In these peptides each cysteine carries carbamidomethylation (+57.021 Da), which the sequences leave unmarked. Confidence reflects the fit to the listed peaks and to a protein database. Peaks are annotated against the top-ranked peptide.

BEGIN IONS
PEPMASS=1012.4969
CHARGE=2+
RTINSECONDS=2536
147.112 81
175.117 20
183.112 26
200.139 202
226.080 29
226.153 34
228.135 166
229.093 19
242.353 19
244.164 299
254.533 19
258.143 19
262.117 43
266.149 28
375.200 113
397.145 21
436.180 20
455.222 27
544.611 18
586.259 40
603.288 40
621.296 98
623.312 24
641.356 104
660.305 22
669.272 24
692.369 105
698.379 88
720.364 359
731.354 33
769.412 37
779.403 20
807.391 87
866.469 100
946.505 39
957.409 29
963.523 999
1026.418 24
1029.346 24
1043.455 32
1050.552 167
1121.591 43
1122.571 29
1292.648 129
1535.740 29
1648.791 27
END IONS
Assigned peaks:
  147.11 y1
  244.16 y2
  641.36 y6
  698.38 y7
  769.41 y8
  866.47 y9
  963.52 y10
  1050.55 y11
  1121.59 y12
  1292.65 y14
  1535.74 y16
  228.14 b2
  375.20 b3
  603.29 b5
  226.15 y2-18
  946.51 y10-17
  586.26 b5-17
  957.41 b9-17
  1043.46 b10-18
  200.14 a2
  229.09 internal NN
  262.12 internal FN
  266.15 internal PPA
What it could be:
1) NLFNNQ(deam)GNASPPAGPSNVPK: 0.45
2) NLFNNQGNASPPAGPSNVPK picked at isotope +1: 0.45
The 1 Da shift has two readings: isotope or deamidation.
From protein: FYN-binding protein 1 (FYB1, O15117)
Organism: Homo sapiens
Neutral mass: 2022.979 Da

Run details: Derived from Homo sapiens. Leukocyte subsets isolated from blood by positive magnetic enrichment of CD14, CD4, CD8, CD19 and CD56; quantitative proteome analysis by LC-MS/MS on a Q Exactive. Recorded for this sample: clinical group: rheumatoid arthritis; material: CD19+ B cells; treatment: tocilizumab; time: 4 months; method: LC-MS/MS Q Exactive. Digestion enzyme: trypsin. Tandem mass spectra were obtained by HCD.